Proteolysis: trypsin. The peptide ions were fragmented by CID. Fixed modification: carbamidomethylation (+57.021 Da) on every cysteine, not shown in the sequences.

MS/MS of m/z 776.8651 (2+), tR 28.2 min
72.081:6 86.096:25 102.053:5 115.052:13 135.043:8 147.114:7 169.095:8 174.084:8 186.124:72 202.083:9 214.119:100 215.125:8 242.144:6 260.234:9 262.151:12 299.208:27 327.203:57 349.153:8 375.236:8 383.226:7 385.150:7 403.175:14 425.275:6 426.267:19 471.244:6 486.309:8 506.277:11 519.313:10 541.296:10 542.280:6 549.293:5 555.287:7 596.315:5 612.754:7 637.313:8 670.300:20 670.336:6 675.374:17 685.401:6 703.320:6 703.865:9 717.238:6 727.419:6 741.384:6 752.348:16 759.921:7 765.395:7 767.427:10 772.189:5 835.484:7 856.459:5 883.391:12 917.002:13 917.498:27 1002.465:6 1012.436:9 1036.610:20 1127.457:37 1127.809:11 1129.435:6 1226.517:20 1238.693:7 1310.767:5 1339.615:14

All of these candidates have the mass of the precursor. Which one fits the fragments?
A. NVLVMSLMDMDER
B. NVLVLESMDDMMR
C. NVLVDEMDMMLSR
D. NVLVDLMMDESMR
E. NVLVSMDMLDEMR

C
Matches among the b and y ions: 7 for A, 7 for B, 16 for C, 9 for D and 7 for E.

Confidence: 0.99
Assignments:
214.119 → b2
186.124 → a2
327.203 → b3
1127.457 → y9
299.208 → a3
86.096 → L/I immonium
1226.517 → y10
670.300 → y11^2
426.267 → b4
752.348 → y6
1339.615 → y11
262.151 → y2
883.391 → y7
506.277 → y4
541.296 → b5
1012.436 → y8
375.236 → y3
637.313 → y5
670.336 → b6
72.081 → V immonium